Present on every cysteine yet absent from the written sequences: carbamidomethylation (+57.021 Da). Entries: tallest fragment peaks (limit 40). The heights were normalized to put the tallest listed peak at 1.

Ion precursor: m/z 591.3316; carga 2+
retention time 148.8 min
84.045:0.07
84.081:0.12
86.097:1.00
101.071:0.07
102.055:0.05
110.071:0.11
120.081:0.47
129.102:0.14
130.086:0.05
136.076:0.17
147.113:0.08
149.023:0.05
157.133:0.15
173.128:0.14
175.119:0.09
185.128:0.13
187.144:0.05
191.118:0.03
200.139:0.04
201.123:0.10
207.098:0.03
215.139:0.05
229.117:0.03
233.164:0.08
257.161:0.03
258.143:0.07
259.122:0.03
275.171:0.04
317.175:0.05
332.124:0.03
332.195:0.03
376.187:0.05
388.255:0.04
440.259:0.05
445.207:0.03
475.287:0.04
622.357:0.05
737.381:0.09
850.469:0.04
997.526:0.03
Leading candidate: IAFLDFSLQK
ID confidence: 0.99
Close rivals: -
Mods: none | Bond coverage: 8 of 9 | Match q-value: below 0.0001 | Precursor neutral mass: 1180.649 Da | Stretches of unproven order: I1-A2
Fragment matches: imm Q-17 84.045 | imm K-17 84.081 | imm L/I 86.097 | imm Q 101.071 | imm F 120.081 | y1-18 129.102 | y1-17 130.086 | y1 147.113 | a2 157.133 | SL-28 internal 173.128 | b2 185.128 | SL internal 201.123 | LD internal 229.117 | y2-18 257.161 | y2-17 258.143 | y2 275.171 | b3 332.195 | FLD internal 376.187 | y3 388.255 | y4 475.287 | y5 622.357 | y6 737.381 | y7 850.469 | y8 997.526

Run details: Taxonomy: Schistosoma mansoni. The proteins underwent trypsin digestion.